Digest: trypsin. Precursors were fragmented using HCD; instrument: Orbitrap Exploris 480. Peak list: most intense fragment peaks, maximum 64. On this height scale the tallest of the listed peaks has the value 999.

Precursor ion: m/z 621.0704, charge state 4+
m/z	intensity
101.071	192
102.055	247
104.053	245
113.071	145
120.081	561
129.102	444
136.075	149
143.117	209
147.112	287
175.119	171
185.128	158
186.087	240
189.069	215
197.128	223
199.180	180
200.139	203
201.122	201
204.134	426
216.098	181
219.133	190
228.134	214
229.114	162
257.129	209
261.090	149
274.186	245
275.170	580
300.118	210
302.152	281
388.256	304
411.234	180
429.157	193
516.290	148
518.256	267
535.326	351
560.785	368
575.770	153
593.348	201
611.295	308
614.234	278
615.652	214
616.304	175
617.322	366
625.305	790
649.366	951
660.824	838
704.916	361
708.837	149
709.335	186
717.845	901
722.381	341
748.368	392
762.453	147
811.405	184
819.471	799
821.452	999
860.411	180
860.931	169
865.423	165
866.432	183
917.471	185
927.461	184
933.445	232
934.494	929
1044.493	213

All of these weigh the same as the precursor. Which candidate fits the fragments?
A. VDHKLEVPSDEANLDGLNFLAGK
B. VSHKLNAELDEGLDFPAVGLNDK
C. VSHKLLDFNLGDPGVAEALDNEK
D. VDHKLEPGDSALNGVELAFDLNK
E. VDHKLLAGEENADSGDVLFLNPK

Choice A (VDHKLEVPSDEANLDGLNFLAGK). How many b and y ions does each candidate match? 17 for A, 2 for B, 1 for C, 3 for D and 2 for E.

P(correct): 0.99
Peak annotations: imm(E) 102.06 | imm(F) 120.08 | y1-18 129.10 | y1 147.11 | internal-LA 185.13 | internal-AN 186.09 | internal-VP 197.13 | internal-NL-28 200.14 | y2 204.13 | internal-NL 228.13 | y3 275.17 | internal-PSD 300.12 | y4 388.26 | b7(2+) 411.23 | y5 535.33 | b10(2+) 560.79 | b11-18(2+) 616.30 | b11(2+) 625.31 | y6 649.37 | b12(2+) 660.82 | b13-18(2+) 708.84 | b13-17(2+) 709.34 | b13(2+) 717.85 | b6 722.38 | y7 762.45 | y8 819.47 | b7 821.45 | b16(2+) 860.41 | y9-17 917.47 | y9 934.49